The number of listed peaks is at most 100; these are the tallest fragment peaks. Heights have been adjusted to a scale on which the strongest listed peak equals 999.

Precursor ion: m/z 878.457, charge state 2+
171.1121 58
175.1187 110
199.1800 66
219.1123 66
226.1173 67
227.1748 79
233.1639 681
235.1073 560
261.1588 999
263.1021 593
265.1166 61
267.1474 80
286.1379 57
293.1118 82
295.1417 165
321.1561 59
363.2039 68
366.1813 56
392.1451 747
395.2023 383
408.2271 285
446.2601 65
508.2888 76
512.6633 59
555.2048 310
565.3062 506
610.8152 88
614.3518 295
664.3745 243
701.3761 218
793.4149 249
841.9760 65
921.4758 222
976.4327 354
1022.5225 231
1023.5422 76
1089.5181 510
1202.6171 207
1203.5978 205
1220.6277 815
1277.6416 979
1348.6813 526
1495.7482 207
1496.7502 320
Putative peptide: IFFAGPTTQEVGIGYR
Confidence in the match: secure, 99%
Chemical formula: C82H122N20O23
Theoretical neutral mass: 1754.8992 Da
Bond coverage: 12 of 15
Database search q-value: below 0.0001
Protein: Probable TonB-dependent receptor (PA3268, Q9HYX3)
Organism: Pseudomonas aeruginosa
Precursor neutral mass: 1754.899 Da
Residues the ladder does not order: I1-F2, P6-T7, G14-Y15
Matched peaks: 175.1187 [y(1) +R]; 395.2023 [y(3) +GY]; 508.2888 [y(4) +I]; 565.3062 [y(5) +G]; 664.3745 [y(6) +V]; 793.4149 [y(7) +E]; 921.4758 [y(8) +Q]; 1022.5225 [y(9) +T]; 1220.6277 [y(11) +PT]; 610.8152 [y(11)(2+)]; 1277.6416 [y(12) +G]; 1348.6813 [y(13) +A]; 1495.7482 [y(14) +F]; 261.1588 [b(2) +IF]; 408.2271 [b(3) +F]; 321.1561 [y(2)-NH3]; 1202.6171 [y(11)-H2O]; 1203.5978 [y(11)-NH3]; 233.1639 [a(2)]; 171.1121 [int GI]; 219.1123 [int FA]; 226.1173 [int AGP]; 267.1474 [int FF-CO]; 286.1379 [int EVG]; 295.1417 [int FF]; 366.1813 [int FFA]; 1496.7502 [y(14) isotope]
Likely co-fragmented peptide: DFEYIIC(cam)DSPAGIEK (2+), giving 263.1021 [b(2)]; 392.1451 [b(3)]; 446.2601 [y(4)]; 555.2048 [b(4)]; 614.3518 [y(6)]; 701.3761 [y(7)]; 976.4327 [y(9)]; 1089.5181 [y(10)]

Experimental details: Origin (species): Pseudomonas aeruginosa PAO1. Proteomic study of how zinc availability affects Pseudomonas aeruginosa, comparing cultures grown in M9 minimal medium with or without 14.2 µM added Zn2+. Strain MPAO1 and a cntM knockout unable to make the zinc-complexing metabolite pseudopaline were used, with biological triplicates analysed by both DDA and DIA. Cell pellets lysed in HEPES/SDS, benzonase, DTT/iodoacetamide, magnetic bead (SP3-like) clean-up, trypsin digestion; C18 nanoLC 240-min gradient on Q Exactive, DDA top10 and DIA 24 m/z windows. Digestion: trypsin. The instrument was Q Exactive.